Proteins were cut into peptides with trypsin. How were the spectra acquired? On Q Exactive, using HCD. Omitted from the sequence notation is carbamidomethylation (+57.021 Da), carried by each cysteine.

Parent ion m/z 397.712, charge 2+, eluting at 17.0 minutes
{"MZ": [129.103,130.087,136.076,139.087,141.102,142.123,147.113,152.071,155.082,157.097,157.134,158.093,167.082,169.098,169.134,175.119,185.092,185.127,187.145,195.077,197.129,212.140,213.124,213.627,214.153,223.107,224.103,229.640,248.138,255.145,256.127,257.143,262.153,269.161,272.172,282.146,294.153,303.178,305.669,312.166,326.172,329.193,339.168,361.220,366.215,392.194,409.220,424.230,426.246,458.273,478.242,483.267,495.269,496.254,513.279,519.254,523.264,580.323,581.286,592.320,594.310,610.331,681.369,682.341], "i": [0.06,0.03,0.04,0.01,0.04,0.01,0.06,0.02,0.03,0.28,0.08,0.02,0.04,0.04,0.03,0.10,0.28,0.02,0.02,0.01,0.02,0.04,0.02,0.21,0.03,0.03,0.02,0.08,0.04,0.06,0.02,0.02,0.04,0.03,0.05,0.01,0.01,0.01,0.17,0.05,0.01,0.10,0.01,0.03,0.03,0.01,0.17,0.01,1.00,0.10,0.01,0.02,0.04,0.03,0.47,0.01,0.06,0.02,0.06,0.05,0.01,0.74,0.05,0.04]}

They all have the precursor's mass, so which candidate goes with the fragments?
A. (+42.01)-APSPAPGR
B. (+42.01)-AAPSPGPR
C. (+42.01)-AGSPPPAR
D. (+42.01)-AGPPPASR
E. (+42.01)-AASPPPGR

Option: B; peptide: (+42.01)-AAPSPGPR.

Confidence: 99%
Fragment annotation: 175.119 [y1], 272.172 [y2], 329.193 [y3], 426.246 [y4], 213.627 [y4²⁺], 513.279 [y5], 257.143 [y5²⁺], 610.331 [y6], 305.669 [y6²⁺], 681.369 [y7], 185.092 [b2], 282.146 [b3], 158.093 [y1-NH3], 255.145 [y2-NH3], 312.166 [y3-NH3], 409.220 [y4-NH3], 495.269 [y5-H2O], 496.254 [y5-NH3], 248.138 [y5-H2O²⁺], 592.320 [y6-H2O], 167.082 [b2-H2O], 157.097 [a2], 141.102 [int. AP-CO], 155.082 [int. PG], 169.098 [int. AP], 256.127 [int. APS], 339.168 [int. PSPG]